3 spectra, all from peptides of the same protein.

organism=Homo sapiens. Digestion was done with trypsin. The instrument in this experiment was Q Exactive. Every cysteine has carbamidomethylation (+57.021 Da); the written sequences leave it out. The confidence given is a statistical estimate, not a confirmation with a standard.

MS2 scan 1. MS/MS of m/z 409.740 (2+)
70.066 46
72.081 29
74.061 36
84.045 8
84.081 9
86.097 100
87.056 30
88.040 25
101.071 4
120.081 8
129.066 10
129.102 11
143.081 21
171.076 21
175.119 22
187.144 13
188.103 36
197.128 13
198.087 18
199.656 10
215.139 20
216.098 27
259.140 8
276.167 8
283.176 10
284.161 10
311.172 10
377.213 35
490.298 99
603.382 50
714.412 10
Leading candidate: NTILTTR
Certainty: 99%
Alternatives: none
Peak labels: [(86.10, "imm. L/I"), (490.30, "y4"), (603.38, "y5"), (188.10, "a2"), (74.06, "imm. T"), (377.21, "y3"), (87.06, "a1"), (216.10, "b2"), (175.12, "y1"), (215.14, "int TI"), (198.09, "b2-H2O"), (197.13, "int TI-H2O"), (187.14, "int TI-CO"), (311.17, "b3-H2O"), (259.14, "y2-NH3"), (276.17, "y2")]

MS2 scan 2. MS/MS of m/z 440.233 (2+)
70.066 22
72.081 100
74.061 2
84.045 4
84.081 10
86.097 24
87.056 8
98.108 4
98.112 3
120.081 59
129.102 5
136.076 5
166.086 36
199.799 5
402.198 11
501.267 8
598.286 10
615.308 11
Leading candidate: KGTDVNVF
Certainty: 99%
Alternatives: none
Peak labels: [(72.08, "imm. V"), (120.08, "imm. F"), (166.09, "y1"), (615.31, "b6"), (402.20, "b4"), (84.08, "imm. K-NH3"), (598.29, "b6-NH3"), (87.06, "imm. N"), (501.27, "b5"), (74.06, "imm. T")]

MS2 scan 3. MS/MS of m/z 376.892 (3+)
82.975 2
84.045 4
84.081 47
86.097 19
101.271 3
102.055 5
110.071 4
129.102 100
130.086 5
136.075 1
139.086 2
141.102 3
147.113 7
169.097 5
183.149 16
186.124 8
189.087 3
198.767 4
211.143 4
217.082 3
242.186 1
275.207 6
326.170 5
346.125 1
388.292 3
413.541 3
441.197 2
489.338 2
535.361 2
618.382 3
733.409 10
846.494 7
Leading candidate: GKPLDETLKK
Certainty: 99%
Alternatives: none
Peak labels: [(129.10, "y1-H2O"), (84.08, "imm. K-NH3"), (86.10, "imm. L/I"), (733.41, "y6"), (186.12, "b2"), (147.11, "y1"), (846.49, "y7"), (275.21, "y2"), (326.17, "int PLD"), (130.09, "y1-NH3"), (169.10, "b2-NH3"), (102.06, "imm. E"), (84.05, "imm. E-H2O"), (618.38, "y5"), (388.29, "y3"), (489.34, "y4"), (346.13, "int DET")]

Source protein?
Annexin A1 (ANXA1, P04083).

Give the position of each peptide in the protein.
GKPLDETLKK (89-98), KGTDVNVF (214-221), NTILTTR (222-228).

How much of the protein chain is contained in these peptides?
25 of the 346 residues, or 7%.